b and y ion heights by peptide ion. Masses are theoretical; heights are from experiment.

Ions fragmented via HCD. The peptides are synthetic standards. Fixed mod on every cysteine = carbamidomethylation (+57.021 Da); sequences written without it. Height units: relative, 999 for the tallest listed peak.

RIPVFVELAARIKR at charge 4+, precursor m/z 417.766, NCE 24
175.1190 [38] "y1"
184.1263 [57] "b3++"
233.6604 [5] "b4++"
270.1924 [236] "b2"
276.5240 [7] "y7+++"
286.7032 [2] "y4++"
307.1947 [31] "b5++"
319.5382 [12] "y8+++"
322.2217 [18] "y5++"
352.5610 [123] "y9+++"
356.7289 [35] "b6++"
357.7403 [117] "y6++"
367.2452 [14] "b3"
401.5838 [153] "y10+++"
414.2823 [329] "y7++"
416.2980 [2] "y3"
421.2502 [14] "b7++"
466.3136 [563] "b4"
466.9575 [6] "y12+++"
477.7922 [5] "b8++"
478.8036 [999] "y8++"
513.3107 [2] "b9++"
528.3378 [802] "y9++"
601.8720 [459] "y10++"
613.3820 [358] "b5"
651.4062 [12] "y11++"
712.4504 [37] "b6"
714.4733 [2] "y6"
841.4930 [15] "b7"

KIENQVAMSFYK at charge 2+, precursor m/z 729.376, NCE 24
147.1128 [343] "y1"
242.1863 [322] "b2"
310.1761 [510] "y2"
371.2289 [276] "b3"
457.2445 [193] "y3"
485.2718 [86] "b4"
544.2766 [453] "y4"
613.3304 [112] "b5"
665.3290 [29] "y11++"
675.3171 [234] "y5"
712.3988 [264] "b6"
746.3542 [711] "y6"
783.4359 [157] "b7"
845.4226 [440] "y7"
914.4764 [250] "b8"
973.4811 [184] "y8"
1001.5084 [205] "b9"
1087.5240 [437] "y9"
1148.5769 [413] "b10"
1216.5667 [999] "y10"
1311.6401 [328] "b11"
1329.6508 [547] "y11"

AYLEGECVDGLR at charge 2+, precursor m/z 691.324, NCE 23
175.1190 [88] "y1"
235.1077 [624] "b2"
288.2030 [17] "y2"
345.2245 [125] "y3"
348.1918 [400] "b3"
453.2109 [10] "y8++"
460.2514 [156] "y4"
477.2344 [250] "b4"
517.7322 [93] "y9++"
534.2559 [42] "b5"
559.3198 [82] "y5"
574.2742 [999] "y10++"
655.8059 [126] "y11++"
663.2985 [90] "b6"
719.3505 [296] "y6"
823.3291 [32] "b7"
848.3931 [145] "y7"
905.4146 [936] "y8"
922.3975 [36] "b8"
1034.4572 [694] "y9"
1037.4244 [34] "b9"
1094.4459 [6] "b10"
1147.5413 [314] "y10"
1207.5299 [22] "b11"

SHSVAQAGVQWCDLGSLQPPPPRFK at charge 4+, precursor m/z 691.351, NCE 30
147.1128 [183] "y1"
225.0982 [95] "b2"
294.1812 [37] "y2"
305.6508 [122] "b6++"
312.1302 [64] "b3"
341.1694 [103] "b7++"
369.6801 [154] "b8++"
371.2239 [114] "y6++"
411.1987 [79] "b4"
419.2143 [84] "b9++"
419.7503 [410] "y7++"
482.2358 [140] "b5"
483.2436 [59] "b10++"
576.2833 [61] "b11++"
610.2944 [260] "b6"
612.3484 [54] "y11++"
644.3879 [156] "y5"
668.8904 [63] "y12++"
681.3315 [143] "b7"
726.4039 [81] "y13++"
738.3529 [538] "b8"
741.4406 [246] "y6"
806.4193 [307] "y14++"
837.4213 [299] "b9"
838.4934 [999] "y7"
899.4589 [293] "y15++"
963.4882 [173] "y16++"
965.4799 [155] "b10"

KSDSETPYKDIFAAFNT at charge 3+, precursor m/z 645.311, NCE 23
120.0655 [276] "y1"
216.1343 [15] "b2"
234.1084 [424] "y2"
331.1612 [19] "b3"
381.1768 [110] "y3"
418.1932 [5] "b4"
452.2140 [25] "y4"
518.7509 [10] "b9++"
523.2511 [17] "y5"
547.2358 [67] "b5"
576.2644 [58] "b10++"
632.8064 [92] "b11++"
643.8244 [8] "y11++"
648.2835 [303] "b6"
670.3195 [15] "y6"
706.3406 [111] "b12++"
741.8592 [311] "b13++"
745.3363 [6] "b7"
777.3777 [999] "b14++"
850.9119 [692] "b15++"
907.9334 [269] "b16++"
1036.4945 [12] "b9"
1151.5215 [6] "b10"

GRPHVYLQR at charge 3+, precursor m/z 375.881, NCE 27
175.1190 [106] "y1"
208.6344 [6] "y3++"
214.1299 [45] "b2"
224.6244 [340] "b4++"
274.1586 [162] "b5++"
290.1661 [24] "y4++"
303.1775 [122] "y2"
311.1826 [5] "b3"
339.7003 [18] "y5++"
355.6903 [77] "b6++"
408.2298 [25] "y6++"
412.2323 [21] "b7++"
416.2616 [454] "y3"
448.2415 [999] "b4"
456.7561 [40] "y7++"
476.2616 [6] "b8++"
547.3099 [113] "b5"
579.3250 [873] "y4"
678.3933 [140] "y5"
710.3733 [19] "b6"
815.4523 [2] "y6"
823.4573 [5] "b7"

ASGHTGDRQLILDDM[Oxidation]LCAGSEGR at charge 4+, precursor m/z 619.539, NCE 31
159.0764 [40] "b2"
175.1190 [57] "y1"
181.0951 [15] "y3++"
216.0979 [24] "b3"
232.1404 [116] "y2"
353.1568 [40] "b4"
361.1830 [34] "y3"
368.6558 [116] "y7++"
448.2150 [136] "y4"
454.2045 [30] "b5"
455.5688 [17] "b13+++"
455.7099 [31] "b9++"
493.9111 [32] "b14+++"
505.2365 [778] "y5"
512.2520 [186] "b10++"
542.9229 [79] "b15+++"
568.7940 [331] "b11++"
576.2736 [999] "y6"
625.3360 [201] "b12++"
682.8495 [175] "b13++"
736.3043 [618] "y7"
740.3630 [993] "b14++"
813.8807 [835] "b15++"
849.3883 [136] "y8"
870.4227 [143] "b16++"
1023.4966 [39] "b10"
1136.5807 [77] "b11"

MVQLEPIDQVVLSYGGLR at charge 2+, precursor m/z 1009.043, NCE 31
175.1190 [53] "y1"
231.1162 [79] "b2"
359.1747 [501] "b3"
402.2459 [137] "y4"
472.2588 [140] "b4"
565.3093 [71] "y5"
601.3014 [60] "b5"
652.3413 [137] "y6"
708.8959 [32] "y13++"
765.4254 [131] "y7"
864.4938 [102] "y8"
963.5622 [44] "y9"
1091.6207 [172] "y10"
1206.6477 [106] "y11"
1319.7318 [36] "y12"
1416.7845 [999] "y13"
1545.8271 [157] "y14"
1658.9113 [81] "y15"

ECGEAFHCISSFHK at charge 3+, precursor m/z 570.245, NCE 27
147.1128 [44] "y1"
284.1717 [38] "y2"
290.0805 [56] "b2"
303.1557 [13] "y5++"
508.2426 [209] "y8++"
518.2722 [41] "y4"
581.7767 [186] "y9++"
605.3042 [132] "y5"
617.2953 [491] "y10++"
681.8166 [120] "y11++"
710.3273 [999] "y12++"
718.3882 [50] "y6"
790.3427 [67] "y13++"
878.4189 [127] "y7"
1015.4778 [43] "y8"

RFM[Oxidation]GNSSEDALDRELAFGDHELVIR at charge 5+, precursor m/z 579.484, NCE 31
175.1190 [95] "y1"
226.1097 [122] "b3++"
254.6205 [22] "b4++"
288.2030 [41] "y2"
304.1768 [92] "b2"
311.6419 [69] "b5++"
355.1580 [134] "b6++"
383.7321 [238] "y6++"
387.2714 [77] "y3"
441.2456 [39] "y7++"
451.2122 [244] "b3"
469.7563 [133] "y8++"
500.3555 [173] "y4"
508.2337 [113] "b4"
518.9511 [77] "y13+++"
543.2905 [173] "y9++"
557.2934 [146] "y14+++"
578.8091 [128] "y10++"
594.9881 [288] "y15+++"
618.6671 [468] "y16+++"
622.2766 [269] "b5"
629.3981 [185] "y5"
635.3511 [30] "y11++"
657.0095 [999] "y17+++"
699.8724 [18] "y12++"
700.0236 [549] "y18+++"
709.3086 [153] "b6"
729.0343 [298] "y19+++"
758.0450 [154] "y20+++"
766.4570 [64] "y6"
777.9230 [26] "y13++"
796.3406 [46] "b7"
835.4365 [30] "y14++"
891.9785 [22] "y15++"
927.4971 [20] "y16++"
938.5054 [60] "y8"
985.0105 [24] "y17++"
1085.5739 [28] "y9"
1156.6110 [12] "y10"